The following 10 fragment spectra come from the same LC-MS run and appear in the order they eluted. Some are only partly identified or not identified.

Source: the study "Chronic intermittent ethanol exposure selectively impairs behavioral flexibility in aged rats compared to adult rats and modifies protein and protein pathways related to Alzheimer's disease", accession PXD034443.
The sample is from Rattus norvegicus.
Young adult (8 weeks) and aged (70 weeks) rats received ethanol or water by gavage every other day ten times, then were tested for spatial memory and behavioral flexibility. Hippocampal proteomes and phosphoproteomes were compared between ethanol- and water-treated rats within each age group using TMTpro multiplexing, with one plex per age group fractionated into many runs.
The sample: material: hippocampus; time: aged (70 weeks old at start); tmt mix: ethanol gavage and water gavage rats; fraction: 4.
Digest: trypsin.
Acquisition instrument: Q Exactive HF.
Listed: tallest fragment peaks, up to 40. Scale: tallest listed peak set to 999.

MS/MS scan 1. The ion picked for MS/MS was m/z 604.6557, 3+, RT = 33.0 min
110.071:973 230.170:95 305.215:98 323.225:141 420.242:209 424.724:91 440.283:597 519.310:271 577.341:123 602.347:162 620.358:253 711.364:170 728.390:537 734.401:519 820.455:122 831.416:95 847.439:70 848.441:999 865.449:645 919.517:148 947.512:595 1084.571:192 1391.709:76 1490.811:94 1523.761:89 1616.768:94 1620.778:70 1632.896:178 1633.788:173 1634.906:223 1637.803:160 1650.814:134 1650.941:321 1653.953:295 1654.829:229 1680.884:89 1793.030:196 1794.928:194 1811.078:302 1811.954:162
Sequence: unknown

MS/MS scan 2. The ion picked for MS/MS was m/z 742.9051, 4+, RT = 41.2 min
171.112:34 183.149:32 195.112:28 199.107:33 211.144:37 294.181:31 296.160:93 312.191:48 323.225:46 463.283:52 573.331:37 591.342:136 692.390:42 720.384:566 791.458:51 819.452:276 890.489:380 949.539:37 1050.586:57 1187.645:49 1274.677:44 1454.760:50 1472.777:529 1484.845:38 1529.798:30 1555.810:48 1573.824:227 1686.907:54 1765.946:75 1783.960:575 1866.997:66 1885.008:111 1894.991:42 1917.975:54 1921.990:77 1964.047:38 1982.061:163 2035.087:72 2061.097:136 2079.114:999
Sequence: no peptide assigned

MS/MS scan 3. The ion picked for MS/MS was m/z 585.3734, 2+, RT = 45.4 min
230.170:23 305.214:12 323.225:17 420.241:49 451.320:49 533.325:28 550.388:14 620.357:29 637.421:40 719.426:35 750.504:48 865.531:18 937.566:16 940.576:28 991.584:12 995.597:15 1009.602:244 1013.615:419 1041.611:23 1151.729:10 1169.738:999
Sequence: unidentified

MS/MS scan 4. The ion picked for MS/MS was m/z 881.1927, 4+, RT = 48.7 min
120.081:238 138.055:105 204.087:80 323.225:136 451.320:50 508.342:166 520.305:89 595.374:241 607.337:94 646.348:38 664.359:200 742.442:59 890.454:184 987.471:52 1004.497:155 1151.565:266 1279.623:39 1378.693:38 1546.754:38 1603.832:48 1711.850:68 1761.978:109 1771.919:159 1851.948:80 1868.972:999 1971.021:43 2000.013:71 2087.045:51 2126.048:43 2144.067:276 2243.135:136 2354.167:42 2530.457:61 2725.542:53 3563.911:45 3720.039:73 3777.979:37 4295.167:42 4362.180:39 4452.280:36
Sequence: no confident match

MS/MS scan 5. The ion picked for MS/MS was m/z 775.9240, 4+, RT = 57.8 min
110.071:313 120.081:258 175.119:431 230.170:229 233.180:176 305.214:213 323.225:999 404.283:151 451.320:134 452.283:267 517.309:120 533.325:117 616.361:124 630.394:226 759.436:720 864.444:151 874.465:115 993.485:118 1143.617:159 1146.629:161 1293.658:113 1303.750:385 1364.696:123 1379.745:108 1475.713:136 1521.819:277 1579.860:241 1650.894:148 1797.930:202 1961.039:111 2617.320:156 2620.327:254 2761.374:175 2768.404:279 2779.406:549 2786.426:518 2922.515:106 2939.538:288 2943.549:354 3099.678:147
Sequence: (tmtpro)-VERMVM(ox)VFDMEGLSLRHLWK(tmtpro), probability 20%; (tmtpro)-MVPAISLAYEAAESDIM(ox)K(tmtpro)RQPR, probability 10%; (tmtpro)-M(ox)VPAISLAYEAAESDIMK(tmtpro)RQPR, probability 5%
Interpreted peaks (top candidate):
110.071 313 H immonium
120.081 258 F immonium
175.119 431 n/a
230.170 229 n/a
233.180 176 n/a
305.214 213 intact tag
323.225 999 n/a
404.283 151 b1
451.320 134 y1
452.283 267 n/a
517.309 120 n/a
533.325 117 b2
616.361 124 n/a
630.394 226 n/a
759.436 720 n/a
864.444 151 n/a
874.465 115 n/a
993.485 118 n/a
1143.617 159 n/a
1146.629 161 n/a
1293.658 113 n/a
1303.750 385 n/a
1364.696 123 n/a
1379.745 108 n/a
1475.713 136 n/a
1521.819 277 n/a
1579.860 241 n/a
1650.894 148 n/a
1797.930 202 n/a
1961.039 111 n/a
2617.320 156 n/a
2620.327 254 n/a
2761.374 175 n/a
2768.404 279 n/a
2779.406 549 n/a
2786.426 518 n/a
2922.515 106 n/a
2939.538 288 n/a
2943.549 354 n/a
3099.678 147 n/a

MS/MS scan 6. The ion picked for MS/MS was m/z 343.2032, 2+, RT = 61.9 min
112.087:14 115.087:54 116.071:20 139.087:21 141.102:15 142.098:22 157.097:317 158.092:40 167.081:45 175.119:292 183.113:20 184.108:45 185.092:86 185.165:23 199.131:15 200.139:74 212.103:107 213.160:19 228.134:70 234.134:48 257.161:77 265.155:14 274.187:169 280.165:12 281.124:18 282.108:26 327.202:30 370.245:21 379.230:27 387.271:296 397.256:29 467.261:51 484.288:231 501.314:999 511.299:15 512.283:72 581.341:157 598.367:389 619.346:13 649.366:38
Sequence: unidentified

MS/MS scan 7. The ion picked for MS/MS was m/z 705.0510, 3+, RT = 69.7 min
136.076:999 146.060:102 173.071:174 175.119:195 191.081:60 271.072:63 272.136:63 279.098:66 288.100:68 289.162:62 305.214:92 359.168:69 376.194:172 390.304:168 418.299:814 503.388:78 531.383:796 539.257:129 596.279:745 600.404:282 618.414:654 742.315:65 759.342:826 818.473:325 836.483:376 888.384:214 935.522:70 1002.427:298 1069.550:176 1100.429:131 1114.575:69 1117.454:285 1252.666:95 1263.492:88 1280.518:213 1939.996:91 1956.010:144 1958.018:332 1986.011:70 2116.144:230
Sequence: no reliable match

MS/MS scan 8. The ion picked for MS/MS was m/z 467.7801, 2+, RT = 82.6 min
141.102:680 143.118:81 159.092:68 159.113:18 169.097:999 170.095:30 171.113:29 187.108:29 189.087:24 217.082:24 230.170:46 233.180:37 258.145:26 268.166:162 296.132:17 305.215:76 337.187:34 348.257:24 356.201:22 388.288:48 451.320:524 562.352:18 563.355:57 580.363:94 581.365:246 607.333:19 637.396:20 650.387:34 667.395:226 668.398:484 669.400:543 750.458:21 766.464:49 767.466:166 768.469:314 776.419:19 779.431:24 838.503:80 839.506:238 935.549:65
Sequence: not identified

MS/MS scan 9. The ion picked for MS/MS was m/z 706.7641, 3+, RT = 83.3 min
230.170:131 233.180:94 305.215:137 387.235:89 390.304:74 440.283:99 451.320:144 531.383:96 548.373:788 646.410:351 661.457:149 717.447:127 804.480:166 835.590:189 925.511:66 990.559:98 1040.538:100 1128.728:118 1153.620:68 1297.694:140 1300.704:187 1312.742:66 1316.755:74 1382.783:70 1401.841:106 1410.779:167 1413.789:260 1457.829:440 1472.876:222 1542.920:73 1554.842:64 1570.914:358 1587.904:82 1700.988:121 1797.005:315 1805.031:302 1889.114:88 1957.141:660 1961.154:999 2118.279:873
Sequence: (tmtpro)-ISALDTC(cam)VK(tmtpro)AK(tmtpro), probability 60%
Interpreted peaks:
230.170 131 n/a
233.180 94 n/a
305.215 137 intact tag
387.235 89 n/a
390.304 74 a1
440.283 99 n/a
451.320 144 y1
531.383 96 n/a
548.373 788 a3
646.410 351 n/a
661.457 149 n/a
717.447 127 n/a
804.480 166 b5
835.590 189 n/a
925.511 66 n/a
990.559 98 n/a
1040.538 100 n/a
1128.728 118 n/a
1153.620 68 n/a
1297.694 140 n/a
1300.704 187 n/a
1312.742 66 n/a
1316.755 74 n/a
1382.783 70 n/a
1401.841 106 n/a
1410.779 167 n/a
1413.789 260 n/a
1457.829 440 n/a
1472.876 222 n/a
1542.920 73 y8
1554.842 64 n/a
1570.914 358 n/a
1587.904 82 n/a
1700.988 121 y10
1797.005 315 n/a
1805.031 302 n/a
1889.114 88 n/a
1957.141 660 n/a
1961.154 999 n/a
2118.279 873 parent

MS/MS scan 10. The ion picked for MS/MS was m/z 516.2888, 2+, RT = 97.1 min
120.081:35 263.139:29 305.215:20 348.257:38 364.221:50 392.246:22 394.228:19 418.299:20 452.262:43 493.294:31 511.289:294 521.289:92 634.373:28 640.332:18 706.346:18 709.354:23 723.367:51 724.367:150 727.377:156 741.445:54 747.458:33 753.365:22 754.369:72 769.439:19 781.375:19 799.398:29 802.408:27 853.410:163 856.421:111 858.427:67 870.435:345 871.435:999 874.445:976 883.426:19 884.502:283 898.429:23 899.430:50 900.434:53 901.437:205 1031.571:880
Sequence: unknown